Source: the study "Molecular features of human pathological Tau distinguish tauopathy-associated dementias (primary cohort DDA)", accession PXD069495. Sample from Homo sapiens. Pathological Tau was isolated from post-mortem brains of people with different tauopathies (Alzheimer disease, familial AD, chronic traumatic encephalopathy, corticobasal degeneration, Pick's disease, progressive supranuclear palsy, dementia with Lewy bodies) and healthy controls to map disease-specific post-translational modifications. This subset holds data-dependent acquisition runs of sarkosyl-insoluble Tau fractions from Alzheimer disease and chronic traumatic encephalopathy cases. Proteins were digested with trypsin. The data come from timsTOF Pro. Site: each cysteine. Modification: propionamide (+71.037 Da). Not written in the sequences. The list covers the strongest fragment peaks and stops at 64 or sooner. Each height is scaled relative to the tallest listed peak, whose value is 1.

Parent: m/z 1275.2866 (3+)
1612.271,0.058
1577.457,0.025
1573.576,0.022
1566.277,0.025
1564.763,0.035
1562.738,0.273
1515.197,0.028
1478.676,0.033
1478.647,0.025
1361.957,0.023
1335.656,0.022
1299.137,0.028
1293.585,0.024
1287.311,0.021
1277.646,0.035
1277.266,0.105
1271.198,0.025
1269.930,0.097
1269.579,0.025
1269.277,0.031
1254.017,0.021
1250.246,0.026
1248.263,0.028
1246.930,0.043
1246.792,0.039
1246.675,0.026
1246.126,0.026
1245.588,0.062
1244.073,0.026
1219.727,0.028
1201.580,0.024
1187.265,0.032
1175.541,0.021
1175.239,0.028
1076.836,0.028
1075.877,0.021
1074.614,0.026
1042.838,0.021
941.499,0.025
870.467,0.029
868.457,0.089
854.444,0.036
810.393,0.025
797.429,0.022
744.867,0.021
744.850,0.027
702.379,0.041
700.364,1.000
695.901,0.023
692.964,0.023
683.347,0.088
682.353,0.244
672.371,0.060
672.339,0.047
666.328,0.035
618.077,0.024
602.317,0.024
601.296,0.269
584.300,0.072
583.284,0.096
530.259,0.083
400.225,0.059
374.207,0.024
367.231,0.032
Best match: SAAATQAVPAPNQQPEVFCNQIFINNEWHDAVSR
How sure: 60%
Lower-ranked matches: n/a
Assignments: b_6 at 530.259 | b_7-H2O at 583.284 | b_7 at 601.296 | y_6-H2O at 666.328 | a_8 at 672.371 | b_8-H2O at 682.353 | b_8-NH3 at 683.347 | b_8 at 700.364 | b_9 at 797.429 | b_10 at 868.457 | prec-H2O³⁺ at 1269.277 | b_14 at 1335.656 | y_24²⁺ at 1478.676 | y_26²⁺ at 1562.738 | y_27²⁺ at 1612.271